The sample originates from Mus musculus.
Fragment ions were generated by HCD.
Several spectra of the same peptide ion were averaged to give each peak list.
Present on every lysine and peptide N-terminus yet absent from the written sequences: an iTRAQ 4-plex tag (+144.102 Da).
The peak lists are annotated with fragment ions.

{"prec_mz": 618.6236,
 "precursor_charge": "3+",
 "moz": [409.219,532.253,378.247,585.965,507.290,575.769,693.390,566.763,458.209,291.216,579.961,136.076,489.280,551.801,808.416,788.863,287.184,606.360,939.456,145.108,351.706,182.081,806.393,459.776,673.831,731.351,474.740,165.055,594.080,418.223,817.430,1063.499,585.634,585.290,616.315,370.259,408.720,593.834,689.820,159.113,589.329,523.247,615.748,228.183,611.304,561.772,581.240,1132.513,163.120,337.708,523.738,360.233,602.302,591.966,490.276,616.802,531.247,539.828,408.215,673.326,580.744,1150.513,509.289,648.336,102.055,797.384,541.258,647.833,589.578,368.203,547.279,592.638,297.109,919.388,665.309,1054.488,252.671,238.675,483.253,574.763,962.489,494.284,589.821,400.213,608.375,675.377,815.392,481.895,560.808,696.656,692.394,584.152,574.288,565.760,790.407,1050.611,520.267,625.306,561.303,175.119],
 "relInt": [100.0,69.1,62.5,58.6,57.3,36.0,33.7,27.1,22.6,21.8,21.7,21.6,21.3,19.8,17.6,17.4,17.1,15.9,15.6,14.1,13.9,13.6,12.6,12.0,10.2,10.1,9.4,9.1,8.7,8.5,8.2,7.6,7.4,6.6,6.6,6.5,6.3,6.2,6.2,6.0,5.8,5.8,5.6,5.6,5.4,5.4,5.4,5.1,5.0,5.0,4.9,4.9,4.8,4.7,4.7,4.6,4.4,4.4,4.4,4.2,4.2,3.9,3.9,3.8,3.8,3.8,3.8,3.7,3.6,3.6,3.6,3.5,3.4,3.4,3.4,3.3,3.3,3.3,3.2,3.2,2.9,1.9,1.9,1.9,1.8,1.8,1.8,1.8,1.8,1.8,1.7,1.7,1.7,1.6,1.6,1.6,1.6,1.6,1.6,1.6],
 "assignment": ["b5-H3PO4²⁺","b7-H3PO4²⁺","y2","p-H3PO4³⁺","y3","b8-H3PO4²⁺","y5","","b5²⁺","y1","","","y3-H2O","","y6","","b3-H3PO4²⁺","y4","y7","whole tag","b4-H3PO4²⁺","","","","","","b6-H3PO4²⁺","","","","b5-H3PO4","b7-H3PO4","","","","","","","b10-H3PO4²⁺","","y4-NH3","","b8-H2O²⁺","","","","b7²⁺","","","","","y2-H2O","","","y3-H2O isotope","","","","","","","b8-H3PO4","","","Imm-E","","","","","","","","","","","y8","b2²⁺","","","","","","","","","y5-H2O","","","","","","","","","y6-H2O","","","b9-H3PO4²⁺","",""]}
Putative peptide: SKS[Phospho]EDMDSVESK
Certainty: 55%
Runners-up: S[Phospho]KSEDMDSVESK, probability 45%
Localization is not certain.
Source protein: Activating transcription factor 7-interacting protein 1 (Atf7ip, Q7TT18)
Position in protein: 591-602